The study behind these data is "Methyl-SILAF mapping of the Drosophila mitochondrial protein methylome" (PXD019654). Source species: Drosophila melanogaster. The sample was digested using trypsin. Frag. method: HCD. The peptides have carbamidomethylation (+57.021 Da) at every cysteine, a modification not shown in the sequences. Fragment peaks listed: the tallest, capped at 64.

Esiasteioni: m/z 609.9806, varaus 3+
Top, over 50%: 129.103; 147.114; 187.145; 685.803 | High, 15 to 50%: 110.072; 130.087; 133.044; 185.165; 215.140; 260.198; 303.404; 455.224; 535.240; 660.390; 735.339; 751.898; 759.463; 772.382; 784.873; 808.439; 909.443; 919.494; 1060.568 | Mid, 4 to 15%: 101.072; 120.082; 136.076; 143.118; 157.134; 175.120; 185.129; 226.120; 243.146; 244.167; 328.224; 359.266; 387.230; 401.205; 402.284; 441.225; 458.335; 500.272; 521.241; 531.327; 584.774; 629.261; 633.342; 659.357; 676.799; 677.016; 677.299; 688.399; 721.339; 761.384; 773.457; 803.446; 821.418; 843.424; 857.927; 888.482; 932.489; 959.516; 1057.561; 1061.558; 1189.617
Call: ICNRLDHCVSDVVIK
Reliability: fair
Could also be: none found
Measured neutral mass: 1826.920 Da
Annotated peaks: y1 (147.114), y2 (260.198), y3 (359.266), y4 (458.335), y6 (660.390), y7 (759.463), y8 (919.494), y14++ (857.927), b6 (772.382), b7 (909.443), b7++ (455.224), b8++ (535.240), b9++ (584.774), b11++ (685.803), b12++ (735.339), b13++ (784.873), y1-H2O (129.103), y1-NH3 (130.087), b11-H2O++ (676.799), internal VSDV (401.205), imm. H (110.072), imm. C(cam) (133.044), b11-H2O++ isotope (677.299)